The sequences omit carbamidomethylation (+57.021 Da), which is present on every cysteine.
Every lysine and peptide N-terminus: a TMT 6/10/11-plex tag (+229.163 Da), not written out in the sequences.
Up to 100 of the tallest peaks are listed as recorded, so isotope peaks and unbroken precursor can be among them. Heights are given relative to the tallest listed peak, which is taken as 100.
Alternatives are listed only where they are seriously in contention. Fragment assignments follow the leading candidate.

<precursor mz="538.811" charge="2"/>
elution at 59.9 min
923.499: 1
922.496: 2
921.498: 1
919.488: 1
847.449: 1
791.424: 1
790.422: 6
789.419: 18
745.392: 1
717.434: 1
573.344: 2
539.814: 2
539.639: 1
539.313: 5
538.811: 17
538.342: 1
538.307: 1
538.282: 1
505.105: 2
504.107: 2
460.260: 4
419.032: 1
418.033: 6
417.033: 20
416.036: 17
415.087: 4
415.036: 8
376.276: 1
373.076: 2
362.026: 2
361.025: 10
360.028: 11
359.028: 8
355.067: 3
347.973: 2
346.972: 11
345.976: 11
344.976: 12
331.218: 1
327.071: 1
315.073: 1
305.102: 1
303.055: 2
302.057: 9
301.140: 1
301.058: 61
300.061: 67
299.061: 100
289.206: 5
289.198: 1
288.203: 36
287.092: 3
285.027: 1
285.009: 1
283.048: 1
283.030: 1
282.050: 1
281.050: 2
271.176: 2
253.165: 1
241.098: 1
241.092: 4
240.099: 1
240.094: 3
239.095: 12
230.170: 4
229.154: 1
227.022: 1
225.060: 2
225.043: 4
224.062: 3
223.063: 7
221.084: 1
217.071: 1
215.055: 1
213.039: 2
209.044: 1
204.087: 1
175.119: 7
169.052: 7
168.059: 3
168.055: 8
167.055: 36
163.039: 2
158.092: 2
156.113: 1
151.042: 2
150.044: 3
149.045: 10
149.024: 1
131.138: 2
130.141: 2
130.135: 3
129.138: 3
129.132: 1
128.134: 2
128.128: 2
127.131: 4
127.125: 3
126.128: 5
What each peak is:
288.203,y2
789.419,b5
538.811,parent++
175.119,y1
790.422,b5 iso1
126.128,reporter ion
539.313,parent++ iso1
289.206,y2 iso1
127.131,reporter ion
460.260,b2
230.170,cleaved tag
127.125,reporter ion
130.135,reporter ion
129.138,reporter ion
158.092,y1-NH3
573.344,b3
131.138,reporter ion
128.134,reporter ion
128.128,reporter ion
271.176,y2-NH3
539.814,parent++ iso2
130.141,reporter ion
331.218,b1
129.132,reporter ion
791.424,b5 iso2
Peptide: TEITDLR
Assignment confidence: 0.90
Runners-up: none close
Calculated mass: 1075.6076 Da; Intensity explained: 21%; Backbone bonds with an ion: 5 of 6; Observed mass: 1075.607 Da; Order not fixed by the main ion series: T4-D5

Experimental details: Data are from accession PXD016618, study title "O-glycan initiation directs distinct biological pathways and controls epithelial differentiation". Species sampled: Homo sapiens. Conditions of this sample: run type: fraction series; strain: HaCaT; material: keratinocyte cell line; extract: Jacalin lectin enriched desialylated O-glycopeptides; method: TMT10plex, Orbitrap Fusion, HCD/ETD; mixed conditions: wild type, GALNT1 knockout, GALNT2 knockout, GALNT3 knockout (three clones each); fraction: high pH wash. Digested with trypsin.